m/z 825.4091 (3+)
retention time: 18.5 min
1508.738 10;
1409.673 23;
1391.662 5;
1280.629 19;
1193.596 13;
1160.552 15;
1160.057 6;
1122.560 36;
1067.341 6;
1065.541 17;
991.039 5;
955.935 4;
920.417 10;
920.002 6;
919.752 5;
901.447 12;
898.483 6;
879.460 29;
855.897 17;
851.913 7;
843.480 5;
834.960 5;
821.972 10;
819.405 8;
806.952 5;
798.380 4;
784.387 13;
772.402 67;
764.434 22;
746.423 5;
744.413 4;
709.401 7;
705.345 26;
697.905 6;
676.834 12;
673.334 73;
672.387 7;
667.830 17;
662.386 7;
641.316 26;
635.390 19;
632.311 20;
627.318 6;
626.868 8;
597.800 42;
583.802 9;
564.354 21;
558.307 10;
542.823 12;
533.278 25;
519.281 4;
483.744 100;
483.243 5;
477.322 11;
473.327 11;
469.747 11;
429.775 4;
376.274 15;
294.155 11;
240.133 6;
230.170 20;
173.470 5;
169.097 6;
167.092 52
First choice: [+229.1629]-GGVDDVH[+57.0215]VESAGWDEASTK[+229.1629] - highly likely, 90%
Elemental formula: C100[13C]8H166N26[15N]2O38
Calculated mass: 2473.2127 Da
Precursor error: -2.9 ppm
Explained intensity: 75%
Protein match: Putative nicotinamide mononucleotide transmembrane transporter protein (CTHT_0050380, G0SD11)
Protein positions: 29-47
Taxon: Chaetomium thermophilum
Measured neutral mass: 2473.205 Da
Residues whose order the peaks leave open: G1-D4
Fragment annotation:
230.170 whole tag
294.155 internal VH[+57.0215]
376.274 y1
477.322 y2
483.744 b7++
533.278 b8++
558.307 b4
564.354 y3
597.800 b9++
632.311 b10-H2O++
635.390 y4
641.316 b10++
667.830 b11-H2O++
673.334 b5
676.834 b11++
705.345 b12++
746.423 y5-H2O
764.434 y5
772.402 b6
798.380 b13++
819.405 prec-H2O+++
851.913 y13++
855.897 b14++
879.460 y6
901.447 y14++
920.417 b15++
955.935 b16++
1065.541 b8
1122.560 y8
1193.596 y9
1280.629 y10
1391.662 b12-H2O
1409.673 b12
1508.738 y12

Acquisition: Sample: Thermochaetoides thermophila. The sample: strain: CGMCC 3.17990; material: mycelium; medium: CCM medium; time: 3 days growth; temperature: 30, 50 and 55 °C mixed in one TMT set; fraction: 2. Protein cleavage by trypsin. Acquisition: HCD on Q Exactive Plus.